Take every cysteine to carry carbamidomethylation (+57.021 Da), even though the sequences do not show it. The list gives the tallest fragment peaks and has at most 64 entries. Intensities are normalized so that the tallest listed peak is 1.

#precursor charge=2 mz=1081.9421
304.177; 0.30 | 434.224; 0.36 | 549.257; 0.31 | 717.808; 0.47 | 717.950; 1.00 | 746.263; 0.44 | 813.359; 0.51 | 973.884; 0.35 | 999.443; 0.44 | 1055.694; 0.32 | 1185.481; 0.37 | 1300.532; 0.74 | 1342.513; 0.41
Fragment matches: nothing assigned
Proposed sequence: no reliable match

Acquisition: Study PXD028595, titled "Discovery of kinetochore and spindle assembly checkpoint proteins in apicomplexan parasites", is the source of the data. The sample was taken from Plasmodium berghei anka. The sample: strain: ANKA; extract: immunoprecipitation (on-bead digest). These spectra were measured on Q Exactive HF.